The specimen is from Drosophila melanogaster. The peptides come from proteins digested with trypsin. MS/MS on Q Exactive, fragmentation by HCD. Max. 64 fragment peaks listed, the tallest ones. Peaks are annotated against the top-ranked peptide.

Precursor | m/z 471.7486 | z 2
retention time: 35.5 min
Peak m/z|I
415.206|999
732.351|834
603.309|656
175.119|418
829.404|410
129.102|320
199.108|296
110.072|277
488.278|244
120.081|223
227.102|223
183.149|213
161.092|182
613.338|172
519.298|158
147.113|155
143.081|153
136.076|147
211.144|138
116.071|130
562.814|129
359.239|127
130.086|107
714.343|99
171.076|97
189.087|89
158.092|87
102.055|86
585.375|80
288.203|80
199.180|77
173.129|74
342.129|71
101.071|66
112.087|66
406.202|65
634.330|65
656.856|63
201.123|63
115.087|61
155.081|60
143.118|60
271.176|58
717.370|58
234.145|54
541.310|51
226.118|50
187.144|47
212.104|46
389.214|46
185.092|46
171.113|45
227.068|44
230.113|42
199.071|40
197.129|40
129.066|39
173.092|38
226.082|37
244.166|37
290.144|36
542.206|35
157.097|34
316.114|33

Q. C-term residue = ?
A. Arginine, written R.

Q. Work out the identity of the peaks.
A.
y1 +R	175.119
y2 +L	288.203
y3 +A	359.239
y4 +E	488.278
y5 +D	603.309
y6 +E	732.351
y7 +P	829.404
y7++	415.206
b2 +LP	211.144
y1-NH3	158.092
y2-NH3	271.176
y6-H2O	714.343
y7-H2O++	406.202
a2	183.149
internal PE-CO	199.108
internal PE	227.102
internal DEA	316.114
internal PED	342.129
internal PEDEA	542.206
immonium E	102.055
immonium R-NH3	112.087

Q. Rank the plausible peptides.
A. LPEDEALR, probability 99%

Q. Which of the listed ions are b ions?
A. b2.

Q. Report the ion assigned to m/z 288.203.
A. That peak, m/z 288.203, is y2: the last 2 residues (LR), charge 1+.